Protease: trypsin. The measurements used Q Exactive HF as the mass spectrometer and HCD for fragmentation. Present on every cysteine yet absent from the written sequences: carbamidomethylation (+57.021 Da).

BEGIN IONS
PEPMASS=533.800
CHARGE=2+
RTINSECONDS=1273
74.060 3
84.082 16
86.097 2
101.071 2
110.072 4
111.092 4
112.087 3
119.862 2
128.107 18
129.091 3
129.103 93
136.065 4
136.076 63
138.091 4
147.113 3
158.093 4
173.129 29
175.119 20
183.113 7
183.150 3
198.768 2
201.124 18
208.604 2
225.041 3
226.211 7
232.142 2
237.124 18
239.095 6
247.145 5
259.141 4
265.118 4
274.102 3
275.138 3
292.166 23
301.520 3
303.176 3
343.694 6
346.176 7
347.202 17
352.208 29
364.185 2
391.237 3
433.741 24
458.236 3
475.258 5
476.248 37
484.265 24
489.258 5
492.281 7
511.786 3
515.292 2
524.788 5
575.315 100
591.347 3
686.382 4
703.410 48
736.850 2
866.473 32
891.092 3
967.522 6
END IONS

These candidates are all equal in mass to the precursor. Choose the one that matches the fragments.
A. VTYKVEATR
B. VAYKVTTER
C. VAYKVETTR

Candidate A, VTYKVEATR. How many b and y ions match? 14 for A, 3 for B and 3 for C.

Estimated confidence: 0.99
What each peak is: 175.119 -> y1 +R, 347.202 -> y3 +AT, 476.248 -> y4 +E, 575.315 -> y5 +V, 703.410 -> y6 +K, 352.208 -> y6(2+), 866.473 -> y7 +Y, 433.741 -> y7(2+), 967.522 -> y8 +T, 484.265 -> y8(2+), 201.124 -> b2 +VT, 364.185 -> b3 +Y, 492.281 -> b4 +K, 591.347 -> b5 +V, 158.093 -> y1-NH3, 259.141 -> y2-NH3, 458.236 -> y4-H2O, 686.382 -> y6-NH3, 343.694 -> y6-NH3(2+), 183.113 -> b2-H2O, 346.176 -> b3-H2O, 475.258 -> b4-NH3, 173.129 -> a2, 524.788 -> precursor-H2O(2+), 237.124 -> internal TY-CO, 265.118 -> internal TY, 292.166 -> internal YK, 391.237 -> internal YKV, 74.060 -> imm T, 84.082 -> imm K-NH3, 112.087 -> imm R-NH3, 136.076 -> imm Y